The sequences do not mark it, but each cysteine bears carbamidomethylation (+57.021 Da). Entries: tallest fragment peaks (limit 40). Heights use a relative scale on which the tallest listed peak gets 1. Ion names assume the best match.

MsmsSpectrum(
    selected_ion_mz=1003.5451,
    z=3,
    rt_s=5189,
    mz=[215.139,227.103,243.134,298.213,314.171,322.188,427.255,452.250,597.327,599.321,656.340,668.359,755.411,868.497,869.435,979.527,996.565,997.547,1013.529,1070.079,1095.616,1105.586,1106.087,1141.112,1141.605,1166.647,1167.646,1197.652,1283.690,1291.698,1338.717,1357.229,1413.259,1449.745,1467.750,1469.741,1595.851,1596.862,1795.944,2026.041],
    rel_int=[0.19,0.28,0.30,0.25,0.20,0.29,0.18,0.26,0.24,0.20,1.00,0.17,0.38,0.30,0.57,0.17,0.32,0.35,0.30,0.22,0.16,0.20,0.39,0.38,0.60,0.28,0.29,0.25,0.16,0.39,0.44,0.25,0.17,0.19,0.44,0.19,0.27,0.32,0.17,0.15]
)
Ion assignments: y4 at 452.25; y5 +F at 599.32; y6 +G at 656.34; y7 +V at 755.41; y8 +L at 868.50; y9 +Q at 996.57; y10 +V at 1095.62; y11 +A at 1166.65; y13 +GD at 1338.72; y14 +E at 1467.75; y15 +K at 1595.85; y17 +SL at 1795.94; y19 +TE at 2026.04; y19(2+) at 1013.53; y20(2+) +I at 1070.08; y21(2+) +A at 1105.59; y22(2+) +A at 1141.11; y23(2+) +L at 1197.65; y25(2+) +ST at 1291.70; b3 +LAL at 298.21; b4 +E at 427.26; y9-17 at 979.53; y14-18 at 1449.75; b6-18 at 597.33; parent-18(3+) at 997.55; internal TL at 215.14; internal LE at 243.13; internal ALE at 314.17; y21(2+) 13C at 1106.09; y22(2+) 13C at 1141.61; y11 13C at 1167.65; y15 13C at 1596.86
Call: LALESTLAAITESLKEGDAVQLVGFGTFK
ID confidence: confident, 99%
Other contenders: -
Modifications: none | Calculated mass: 3007.6118 Da | Explained intensity: 82% | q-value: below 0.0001 | Measured neutral mass: 3007.613 Da

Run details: The digestion used trypsin. Instrument: Q Exactive HF, HCD.